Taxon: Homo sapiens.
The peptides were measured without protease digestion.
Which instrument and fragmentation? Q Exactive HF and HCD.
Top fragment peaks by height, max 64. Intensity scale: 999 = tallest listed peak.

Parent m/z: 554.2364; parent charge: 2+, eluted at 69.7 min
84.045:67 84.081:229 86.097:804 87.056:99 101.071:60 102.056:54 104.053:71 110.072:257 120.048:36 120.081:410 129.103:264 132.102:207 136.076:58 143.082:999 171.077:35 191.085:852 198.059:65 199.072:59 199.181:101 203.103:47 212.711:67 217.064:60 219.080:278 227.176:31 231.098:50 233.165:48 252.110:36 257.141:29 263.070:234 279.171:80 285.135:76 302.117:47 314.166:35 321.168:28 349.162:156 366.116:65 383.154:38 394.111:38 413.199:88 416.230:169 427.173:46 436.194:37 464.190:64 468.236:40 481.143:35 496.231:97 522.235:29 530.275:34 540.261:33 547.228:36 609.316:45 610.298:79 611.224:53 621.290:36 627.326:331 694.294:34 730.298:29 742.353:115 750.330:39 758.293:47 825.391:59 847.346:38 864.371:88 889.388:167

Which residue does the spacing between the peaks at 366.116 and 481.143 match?
Spacing 115.027 -> aspartate (D), residue mass 115.027.

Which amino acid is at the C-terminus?
L/I, leucine or isoleucine.

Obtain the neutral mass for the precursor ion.
From (m/z − 1.00728) × 2 we get 1106.458 Da.

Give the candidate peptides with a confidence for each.
SMM[Oxidation]DPNHFL (99%)

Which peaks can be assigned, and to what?
L/I immonium (86.10); N immonium (87.06); M immonium (104.05); H immonium (110.07); F immonium (120.08); y1 (132.10); a2 (191.09); b2 (219.08); int. NH (252.11); int. HF-CO (257.14); int. M[Oxidation]D (263.07); y2 (279.17); int. HF (285.14); b3-CH4SO (302.12); y5++ (314.17); int. PNH (349.16); b3 (366.12); int. MM[Oxidation]D (394.11); y3 (416.23); y7-H2O++ (436.19); int. DPNH (464.19); b4 (481.14); int. PNHF (496.23); prec-CH4SO++ (522.24); y4 (530.28); y5-NH3 (610.30); y5 (627.33); y6 (742.35); y7-CH4SO (825.39); y7 (889.39)